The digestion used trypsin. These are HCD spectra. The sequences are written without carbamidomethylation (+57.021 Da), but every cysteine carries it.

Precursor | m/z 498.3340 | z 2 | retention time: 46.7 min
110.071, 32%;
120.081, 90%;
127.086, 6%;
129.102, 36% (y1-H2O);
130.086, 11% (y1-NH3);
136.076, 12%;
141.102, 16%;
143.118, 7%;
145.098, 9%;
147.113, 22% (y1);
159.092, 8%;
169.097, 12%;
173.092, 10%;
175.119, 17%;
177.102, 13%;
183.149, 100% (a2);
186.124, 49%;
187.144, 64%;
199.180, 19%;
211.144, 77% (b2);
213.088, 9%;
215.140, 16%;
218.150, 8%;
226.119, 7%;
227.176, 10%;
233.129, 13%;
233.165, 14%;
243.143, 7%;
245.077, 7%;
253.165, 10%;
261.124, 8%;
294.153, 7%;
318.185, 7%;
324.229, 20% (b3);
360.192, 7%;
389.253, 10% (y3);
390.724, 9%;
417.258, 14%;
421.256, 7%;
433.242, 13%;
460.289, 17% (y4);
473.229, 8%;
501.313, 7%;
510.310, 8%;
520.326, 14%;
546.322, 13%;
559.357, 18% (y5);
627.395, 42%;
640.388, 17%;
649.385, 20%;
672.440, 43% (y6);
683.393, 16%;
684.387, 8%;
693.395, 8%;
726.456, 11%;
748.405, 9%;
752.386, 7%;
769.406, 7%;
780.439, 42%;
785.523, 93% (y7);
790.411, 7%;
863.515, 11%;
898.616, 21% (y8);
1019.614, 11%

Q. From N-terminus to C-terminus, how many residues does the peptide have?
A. Number of residues: 9.

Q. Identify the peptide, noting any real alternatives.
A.
1. PIILVANKK	99%

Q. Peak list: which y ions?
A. y1, y3, y4, y5, y6, y7 and y8.

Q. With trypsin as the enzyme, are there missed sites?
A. 1, namely after K8.